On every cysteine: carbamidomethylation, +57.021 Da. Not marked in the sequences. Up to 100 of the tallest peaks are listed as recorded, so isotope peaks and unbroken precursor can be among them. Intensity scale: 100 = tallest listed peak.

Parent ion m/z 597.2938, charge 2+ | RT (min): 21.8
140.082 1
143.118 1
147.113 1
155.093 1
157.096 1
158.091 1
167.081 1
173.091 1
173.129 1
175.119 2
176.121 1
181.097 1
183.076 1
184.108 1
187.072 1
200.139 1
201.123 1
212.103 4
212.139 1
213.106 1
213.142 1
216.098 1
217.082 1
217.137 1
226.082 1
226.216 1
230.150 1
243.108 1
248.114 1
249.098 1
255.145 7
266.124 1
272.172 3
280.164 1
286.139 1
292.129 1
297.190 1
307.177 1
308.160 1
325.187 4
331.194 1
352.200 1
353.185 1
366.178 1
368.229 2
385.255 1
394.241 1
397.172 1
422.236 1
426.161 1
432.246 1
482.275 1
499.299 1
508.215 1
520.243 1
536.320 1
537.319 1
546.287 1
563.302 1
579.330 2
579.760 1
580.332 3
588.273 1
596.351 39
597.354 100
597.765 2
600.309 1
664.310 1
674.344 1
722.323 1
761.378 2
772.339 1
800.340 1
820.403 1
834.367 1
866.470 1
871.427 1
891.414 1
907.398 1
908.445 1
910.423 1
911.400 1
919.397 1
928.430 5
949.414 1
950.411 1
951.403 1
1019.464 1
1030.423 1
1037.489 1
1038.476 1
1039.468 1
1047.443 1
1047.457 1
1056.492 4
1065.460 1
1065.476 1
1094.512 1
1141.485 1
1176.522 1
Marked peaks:
- 147.11: y1+
- 432.25: y3+
- 546.29: y4+
- 674.34: y6+
- 761.38: y7+
- 908.45: y8+
- 1037.49: y9+
- 1094.51: y10+
- 157.10: b2+
- 286.14: b3+
- 520.24: b5+
- 891.41: y8-NH3+
- 1019.46: y9-H2O+
Proposed peptide: VGEFSGANK(+27.99)EK
Match probability: 40%
Could also be: other [60%]
Observed mass: 1192.573 Da

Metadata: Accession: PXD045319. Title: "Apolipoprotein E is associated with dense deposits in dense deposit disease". Material from Homo sapiens was analysed. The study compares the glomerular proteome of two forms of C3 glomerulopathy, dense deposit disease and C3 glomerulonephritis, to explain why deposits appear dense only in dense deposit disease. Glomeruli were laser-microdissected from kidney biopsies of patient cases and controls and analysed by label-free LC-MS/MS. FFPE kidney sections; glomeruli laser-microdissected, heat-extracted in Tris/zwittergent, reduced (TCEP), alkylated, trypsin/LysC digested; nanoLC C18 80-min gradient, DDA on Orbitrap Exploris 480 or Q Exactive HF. Sample details: material: laser-microdissected glomeruli (FFPE kidney biopsy); clinical group: C3 glomerulonephritis. The proteins underwent trypsin digestion.